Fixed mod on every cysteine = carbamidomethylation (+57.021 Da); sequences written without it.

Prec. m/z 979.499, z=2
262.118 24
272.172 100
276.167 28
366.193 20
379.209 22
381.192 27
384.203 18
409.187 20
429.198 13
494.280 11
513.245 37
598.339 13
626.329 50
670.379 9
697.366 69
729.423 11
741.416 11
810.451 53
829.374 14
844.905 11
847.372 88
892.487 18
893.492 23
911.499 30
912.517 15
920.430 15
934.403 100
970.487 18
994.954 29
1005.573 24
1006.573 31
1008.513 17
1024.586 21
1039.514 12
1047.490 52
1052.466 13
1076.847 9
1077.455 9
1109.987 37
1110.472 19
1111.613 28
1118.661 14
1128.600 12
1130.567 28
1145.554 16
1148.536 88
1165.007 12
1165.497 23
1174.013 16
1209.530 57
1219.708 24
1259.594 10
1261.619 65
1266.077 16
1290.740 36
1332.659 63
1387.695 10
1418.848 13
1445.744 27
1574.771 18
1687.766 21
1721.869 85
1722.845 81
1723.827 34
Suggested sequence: HVFELALTLSPGSAECAR
Estimated confidence: 0.90
PTMs: only the fixed ones | Molecular formula: C85H136N24O27S | Monoisotopic mass: 1956.9727 Da | Bond coverage: 8 of 17 | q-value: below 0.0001 | Protein: Tetratricopeptide repeat protein (MXAN_3218, Q1D7F6) | Residues: 141-158 | Measured neutral mass: 1956.983 Da | Residues the ladder does not order: H1-F3, P11-R18
Peak labels:
m/z 366.193: b3-H2O
m/z 384.203: b3
m/z 513.245: b4
m/z 598.339: a5
m/z 626.329: b5
m/z 697.366: b6
m/z 810.451: b7
m/z 847.372: y8
m/z 893.492: b8-H2O
m/z 911.499: b8
m/z 934.403: y9
m/z 970.487: precursor-H2O 2+
m/z 1006.573: b9-H2O
m/z 1024.586: b9
m/z 1047.490: y10
m/z 1111.613: b10
m/z 1148.536: y11
m/z 1261.619: y12
m/z 1332.659: y13
m/z 1445.744: y14
m/z 1574.771: y15
Further peaks fit a co-eluting peptide: GFGFIAQDDGGADVFCHHTAIQTDGFR (3+), giving b3 262.118, y3 379.209, b4 409.187, y9 1008.513

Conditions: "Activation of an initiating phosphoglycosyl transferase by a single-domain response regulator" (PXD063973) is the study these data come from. organism=Myxococcus xanthus DK 1622. Recorded for this sample: strain: DK1622 background; material: cells. The digesting enzyme was trypsin. Instrument: Orbitrap Exploris 480 (fragmentation by HCD).